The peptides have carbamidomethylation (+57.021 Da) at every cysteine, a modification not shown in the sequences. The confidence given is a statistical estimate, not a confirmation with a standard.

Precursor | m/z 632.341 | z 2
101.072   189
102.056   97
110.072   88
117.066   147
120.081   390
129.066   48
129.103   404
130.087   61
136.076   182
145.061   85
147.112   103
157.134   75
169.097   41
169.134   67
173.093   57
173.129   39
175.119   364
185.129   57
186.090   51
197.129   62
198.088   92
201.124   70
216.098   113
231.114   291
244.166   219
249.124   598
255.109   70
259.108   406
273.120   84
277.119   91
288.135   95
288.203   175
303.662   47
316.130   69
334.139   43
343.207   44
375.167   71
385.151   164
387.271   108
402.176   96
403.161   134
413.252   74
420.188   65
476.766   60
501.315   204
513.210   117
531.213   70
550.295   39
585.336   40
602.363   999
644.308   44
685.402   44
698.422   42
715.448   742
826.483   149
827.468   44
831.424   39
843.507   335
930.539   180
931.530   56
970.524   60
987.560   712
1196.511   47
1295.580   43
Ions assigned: 602.363 y5, 715.448 y6, 987.560 y9, 249.124 a2, 259.108 b2-H2O, 120.081 immonium F, 175.119 y1, 843.507 y7, 501.315 y4, 101.072 immonium Q, 930.539 y8, 288.203 y2, 826.483 y7-NH3, 117.066 int(GS-CO), 403.161 b4-H2O, 216.098 int(SQ), 387.271 y3, 102.056 a1, 198.088 int(SQ-H2O), 277.119 b2, 145.061 int(GS), 273.120 int(GSQ), 413.252 y7-H2O++, 255.109 int(GSQ-H2O), 316.130 b3-H2O, 420.188 int(FGSQ), 644.308 b6-H2O, 334.139 b3, 698.422 y6-NH3, 585.336 y5-NH3
Assignment: EFGSQITNVLR
P(correct): 99%
Modified residues: none; Chemical formula: C55H90N16O18; Intensity explained: 69%; Bonds covered: 9 of 10; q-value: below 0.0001; Observed mass: 1262.667 Da; Order taken from the database: E1-F2

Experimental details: The sample was taken from Burkholderia sp. H5.7(2011). Sample conditions: strain: SRS-46; genome: SAMN08567954; material: cells; treatment: untreated (no uranium); dose: 0 µM uranium; time: 1 day; medium: 4 M medium with 0.04% yeast extract. Cleavage enzyme: trypsin. Spectra from Q Exactive.